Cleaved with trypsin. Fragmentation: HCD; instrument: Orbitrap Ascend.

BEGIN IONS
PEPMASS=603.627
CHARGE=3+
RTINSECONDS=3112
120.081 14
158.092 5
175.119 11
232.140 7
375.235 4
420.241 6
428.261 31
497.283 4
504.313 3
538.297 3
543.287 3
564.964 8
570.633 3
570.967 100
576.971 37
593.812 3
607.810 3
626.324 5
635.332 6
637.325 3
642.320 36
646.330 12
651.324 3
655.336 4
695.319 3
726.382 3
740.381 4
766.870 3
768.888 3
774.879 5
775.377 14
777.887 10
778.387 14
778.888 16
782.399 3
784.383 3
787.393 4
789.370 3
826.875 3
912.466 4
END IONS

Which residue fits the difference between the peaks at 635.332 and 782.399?
The distance between the peaks is 147.067, which fits the residue mass of phenylalanine (F), 147.068.

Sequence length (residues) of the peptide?
12 residues long.

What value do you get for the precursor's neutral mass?
The neutral mass is 1807.859 Da, from (m/z − 1.00728) × 3.

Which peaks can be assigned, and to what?
175.119 is y1 +R | 232.140 is y2 +G | 428.261 is y4 +PV | 695.319 is y11^2 | 420.241 is b1 +[TMTpro]-D | 635.332 is b3 +NT | 782.399 is b4 +F | 543.287 is b6^2 +FR | 607.810 is b7^2 +E | 789.370 is b10^2 +S[Phospho]PV | 158.092 is y1-NH3 | 497.283 is y5-H3PO4 | 626.324 is y6-H3PO4 | 646.330 is y11-H3PO4^2 | 642.320 is b8-H3PO4^2 | 740.381 is b10-H3PO4^2 | 768.888 is b11-H3PO4^2 | 570.967 is prec-H3PO4^3 | 120.081 is imm F

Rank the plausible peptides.
[TMTpro]-DNTFFRES[Phospho]PVGR
How sure: almost certain, 99%
Other candidates: none

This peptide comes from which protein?
Periphilin-1 (PPHLN1, Q8NEY8), residues 126 to 137.

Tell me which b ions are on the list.
b1, b3, b4, b6, b7 and b10.

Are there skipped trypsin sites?
Yes; the enzyme missed 1, after R6.

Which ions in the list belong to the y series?
y1, y2, y4 and y11.